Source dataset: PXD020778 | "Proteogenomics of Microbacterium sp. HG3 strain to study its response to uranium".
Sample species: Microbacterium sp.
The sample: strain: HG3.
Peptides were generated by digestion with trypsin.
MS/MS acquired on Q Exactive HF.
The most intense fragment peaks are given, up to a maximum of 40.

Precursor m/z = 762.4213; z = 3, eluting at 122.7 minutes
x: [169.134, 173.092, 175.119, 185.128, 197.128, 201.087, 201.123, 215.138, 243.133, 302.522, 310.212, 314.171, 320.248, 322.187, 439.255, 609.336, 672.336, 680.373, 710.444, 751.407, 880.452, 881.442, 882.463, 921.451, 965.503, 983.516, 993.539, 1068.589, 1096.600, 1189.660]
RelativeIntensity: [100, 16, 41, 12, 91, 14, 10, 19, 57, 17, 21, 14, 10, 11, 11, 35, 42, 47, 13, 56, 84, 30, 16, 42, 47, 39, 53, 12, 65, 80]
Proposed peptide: ALDRTDPLTLPVLEAASSLFR
Match confidence: 99%
Also possible: -
Formula: C102H169N27O32; Calculated monoisotopic mass: 2284.2427 Da; Explained intensity: 89%; Residues whose order the peaks leave open: A1-L2, D3-D6, P7-L8, P11-V12, S17-L19
Matched peaks: {"int. PV-CO": 169.134, "int. EA-CO": 173.092, "y1": 175.119, "b2": 185.128, "int. PV": 197.128, "int. EA": 201.087, "int. SL": 201.123, "int. LT": 215.138, "int. LE": 243.133, "int. LPV": 310.212, "int. LEA": 314.171, "y2": 322.187, "int. PVLE": 439.255, "y5": 609.336, "b6": 672.336, "y6": 680.373, "y7": 751.407, "y8": 880.452, "b8": 882.463, "b9-H2O": 965.503, "b9": 983.516, "y9": 993.539, "b10": 1096.600, "y11": 1189.660}